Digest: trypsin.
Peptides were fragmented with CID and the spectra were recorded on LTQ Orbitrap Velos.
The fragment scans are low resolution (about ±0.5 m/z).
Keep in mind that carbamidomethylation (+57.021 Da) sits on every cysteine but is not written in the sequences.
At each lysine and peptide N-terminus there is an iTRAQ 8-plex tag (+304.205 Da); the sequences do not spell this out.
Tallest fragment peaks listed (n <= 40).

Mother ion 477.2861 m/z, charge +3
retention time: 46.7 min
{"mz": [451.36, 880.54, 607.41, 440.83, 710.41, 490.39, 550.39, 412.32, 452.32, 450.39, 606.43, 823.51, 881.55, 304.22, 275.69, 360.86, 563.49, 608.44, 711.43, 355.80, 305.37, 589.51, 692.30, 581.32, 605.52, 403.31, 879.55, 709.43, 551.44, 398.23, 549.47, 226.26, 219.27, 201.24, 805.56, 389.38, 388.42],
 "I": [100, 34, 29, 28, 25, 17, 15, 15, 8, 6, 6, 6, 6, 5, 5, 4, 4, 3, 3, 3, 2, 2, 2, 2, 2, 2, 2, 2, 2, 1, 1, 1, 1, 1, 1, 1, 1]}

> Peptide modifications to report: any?
The answer is no.

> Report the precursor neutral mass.
In daltons, 1428.836, from (m/z − 1.00728) × 3.

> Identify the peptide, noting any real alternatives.
FEELGVK (prob. 99%)

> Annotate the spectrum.
275.69 is y2^2 | 304.22 is y3^2 | 355.80 is b3^2 | 360.86 is y4^2 | 412.32 is b4^2 | 440.83 is b5^2 | 451.36 is y1 | 550.39 is y2 | 551.44 is y2 isotope | 563.49 is b2-H2O | 581.32 is b2 | 589.51 is y3-H2O | 607.41 is y3 | 608.44 is y3 isotope | 692.30 is b3-H2O | 710.41 is b3 | 711.43 is b3 isotope | 823.51 is b4 | 880.54 is b5 | 881.55 is b5 isotope